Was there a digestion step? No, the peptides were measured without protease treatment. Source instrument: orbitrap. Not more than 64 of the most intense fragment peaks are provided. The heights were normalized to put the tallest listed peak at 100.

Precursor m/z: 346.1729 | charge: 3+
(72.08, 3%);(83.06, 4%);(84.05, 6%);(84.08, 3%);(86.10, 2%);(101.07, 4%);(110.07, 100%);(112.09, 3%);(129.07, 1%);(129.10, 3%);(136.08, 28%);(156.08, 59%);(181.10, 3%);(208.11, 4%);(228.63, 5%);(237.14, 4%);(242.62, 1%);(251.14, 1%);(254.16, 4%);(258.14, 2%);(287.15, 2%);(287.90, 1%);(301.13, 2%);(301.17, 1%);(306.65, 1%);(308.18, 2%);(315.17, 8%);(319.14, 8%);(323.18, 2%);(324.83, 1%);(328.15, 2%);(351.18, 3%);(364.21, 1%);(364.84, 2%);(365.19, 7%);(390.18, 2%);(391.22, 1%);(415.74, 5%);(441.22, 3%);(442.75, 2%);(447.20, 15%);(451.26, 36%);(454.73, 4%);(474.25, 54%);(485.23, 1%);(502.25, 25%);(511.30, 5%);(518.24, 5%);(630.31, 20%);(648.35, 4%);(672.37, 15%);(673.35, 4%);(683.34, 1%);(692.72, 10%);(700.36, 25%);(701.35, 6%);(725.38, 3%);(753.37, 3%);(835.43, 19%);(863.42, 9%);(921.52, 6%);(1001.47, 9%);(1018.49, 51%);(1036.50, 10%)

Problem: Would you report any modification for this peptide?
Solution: No reportable modification.

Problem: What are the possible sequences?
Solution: QPRHAGAYH
ID confidence: 0.99

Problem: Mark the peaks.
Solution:
| m/z | ion |
|---|---|
| 156.08 | y_1 +H |
| 319.14 | y_2 +Y |
| 390.18 | y_3 +A |
| 447.20 | y_4 +G |
| 518.24 | y_5 +A |
| 328.15 | y_6++ +H |
| 454.73 | y_8++ +PR |
| 441.22 | b_8++ |
| 301.13 | y_2-H2O |
| 208.11 | b_2-H2O |
| 364.21 | b_3-H2O |
| 365.19 | b_3-NH3 |
| 502.25 | b_4-NH3 |
| 251.14 | b_4-H2O++ |
| 287.15 | b_5-NH3++ |
| 630.31 | b_6-NH3 |
| 315.17 | b_6-H2O++ |
| 700.36 | b_7-H2O |
| 701.35 | b_7-NH3 |
| 351.18 | b_7-NH3++ |
| 863.42 | b_8-H2O |
| 101.07 | a_1 |
| 129.07 | AG internal |
| 254.16 | PR internal |
| 84.05 | immonium Q-NH3 |
| 110.07 | immonium H |
| 112.09 | immonium R-NH3 |
| 136.08 | immonium Y |
Probable co-eluting peptide: HPRHPRPAA/3 at m/z 346.86, with y_3 258.14, b_3 391.22, y_5 511.30, y_6 648.35